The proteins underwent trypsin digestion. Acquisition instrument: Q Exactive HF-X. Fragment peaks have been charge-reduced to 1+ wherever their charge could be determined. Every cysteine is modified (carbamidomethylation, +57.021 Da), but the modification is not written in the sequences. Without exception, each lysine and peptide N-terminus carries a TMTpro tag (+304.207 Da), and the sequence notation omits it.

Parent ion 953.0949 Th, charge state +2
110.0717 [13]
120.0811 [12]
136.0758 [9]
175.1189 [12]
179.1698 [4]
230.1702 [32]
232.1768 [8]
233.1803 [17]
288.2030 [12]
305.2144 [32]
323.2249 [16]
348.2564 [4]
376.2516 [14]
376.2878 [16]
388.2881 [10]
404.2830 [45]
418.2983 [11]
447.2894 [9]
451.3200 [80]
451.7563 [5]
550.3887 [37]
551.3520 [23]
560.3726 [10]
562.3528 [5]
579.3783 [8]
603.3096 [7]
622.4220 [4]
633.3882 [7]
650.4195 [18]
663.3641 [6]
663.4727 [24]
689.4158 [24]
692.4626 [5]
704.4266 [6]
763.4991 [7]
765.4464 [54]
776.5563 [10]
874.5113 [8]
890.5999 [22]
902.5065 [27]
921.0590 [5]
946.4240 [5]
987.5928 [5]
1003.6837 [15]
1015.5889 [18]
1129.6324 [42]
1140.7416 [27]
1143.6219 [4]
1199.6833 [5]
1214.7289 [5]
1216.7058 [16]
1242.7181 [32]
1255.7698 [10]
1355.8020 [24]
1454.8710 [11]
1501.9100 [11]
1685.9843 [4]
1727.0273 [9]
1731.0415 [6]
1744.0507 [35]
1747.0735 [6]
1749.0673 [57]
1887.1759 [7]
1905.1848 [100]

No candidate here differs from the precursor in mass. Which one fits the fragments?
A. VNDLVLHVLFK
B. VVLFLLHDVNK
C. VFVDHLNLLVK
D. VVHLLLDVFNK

C; VFVDHLNLLVK. For the b and y ions, the match counts are 4 for A, 5 for B, 20 for C and 5 for D.

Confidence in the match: 99%
Annotated peaks: y1 (451.3200); y2 (550.3887); y3 (663.4727); y4 (776.5563); y5 (890.5999); y6 (1003.6837); y7 (1140.7416); y8 (1255.7698); y10 (1501.9100); b1 (404.2830); b2 (551.3520); b3 (650.4195); b4 (765.4464); b5 (902.5065); b5++ (451.7563); b6 (1015.5889); b7 (1129.6324); b8 (1242.7181); b9 (1355.8020); b10 (1454.8710); a1 (376.2878); a3 (622.4220); a5 (874.5113); a6 (987.5928); a8 (1214.7289); precursor (1905.1848); imm. H (110.0717); imm. F (120.0811); cleaved tag (305.2144)